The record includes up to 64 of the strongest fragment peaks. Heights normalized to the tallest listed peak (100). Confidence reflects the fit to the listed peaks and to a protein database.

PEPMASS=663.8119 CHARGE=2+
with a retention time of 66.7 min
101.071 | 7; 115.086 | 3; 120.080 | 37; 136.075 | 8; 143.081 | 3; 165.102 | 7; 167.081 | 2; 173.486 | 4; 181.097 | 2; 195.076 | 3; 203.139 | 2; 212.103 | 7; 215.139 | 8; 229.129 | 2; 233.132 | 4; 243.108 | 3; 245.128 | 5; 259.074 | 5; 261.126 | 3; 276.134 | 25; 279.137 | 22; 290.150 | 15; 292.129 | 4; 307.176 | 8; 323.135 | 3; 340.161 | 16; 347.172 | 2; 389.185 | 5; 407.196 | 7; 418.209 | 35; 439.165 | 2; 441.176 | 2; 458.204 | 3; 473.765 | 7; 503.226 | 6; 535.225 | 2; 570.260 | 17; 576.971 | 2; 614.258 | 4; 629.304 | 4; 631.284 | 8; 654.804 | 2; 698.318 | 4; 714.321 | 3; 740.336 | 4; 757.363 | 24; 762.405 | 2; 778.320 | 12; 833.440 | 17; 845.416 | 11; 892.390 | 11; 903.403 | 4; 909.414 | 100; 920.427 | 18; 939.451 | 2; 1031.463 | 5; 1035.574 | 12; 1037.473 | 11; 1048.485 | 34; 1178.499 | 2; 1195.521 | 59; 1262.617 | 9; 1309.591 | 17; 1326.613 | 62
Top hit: AAFQPNQYQM(ox)L
P(correct): 99%
Other contenders: none found
Modifications: oxidation on M10 | Chemical formula: C59H87N15O18S | Monoisotopic mass: 1325.6074 Da | Backbone bonds with an ion: 8 of 10 | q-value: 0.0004 | Taxon: Homo sapiens | Observed mass: 1325.609 Da | Residues the ladder does not order: P5-N6
Fragment assignments: 909.414 y7 | 1326.613 p | 1195.521 b10 | 120.080 Imm-F | 418.209 b4 | 1048.485 b9 | 276.134 int FQ | 757.363 b7 | 279.137 y2 | 920.427 b8 | 570.260 y4 | 340.161 int QPN | 290.150 b3 | 778.320 int PNQYQM(ox) | 892.390 y7-NH3 | 1037.473 y8 | 845.416 y7-CH4SO | 631.284 int PNQYQ | 136.075 Imm-Y | 215.139 y2-CH4SO | 407.196 y3 | 101.071 Imm-Q | 212.103 int PN | 503.226 int PNQY | 1031.463 b9-NH3 | 389.185 y3-H2O | 740.336 b7-NH3 | 292.129 int QY | 629.304 b6 | 903.403 b8-NH3 | 698.318 y5 | 243.108 int NQ | 143.081 b2 | 261.126 y2-H2O | 115.086 a2 | 347.172 int AFQ | 439.165 int YQM(ox) | 654.804 p-H2O^2+ | 1178.499 b10-NH3

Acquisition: Species of origin: Homo sapiens. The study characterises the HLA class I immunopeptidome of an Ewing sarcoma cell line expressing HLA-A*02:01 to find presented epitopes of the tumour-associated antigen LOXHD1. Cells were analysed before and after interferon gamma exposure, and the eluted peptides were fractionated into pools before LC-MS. The sample: run type: fraction series; strain: SK-N-MC expressing HLA-A*02:01; material: cells; health: Ewing sarcoma; treatment: untreated; extract: HLA class I peptides (bb7.2 immunoprecipitation); fraction: 2. Measurement was carried out with no protease digestion. Instrument: Orbitrap Fusion.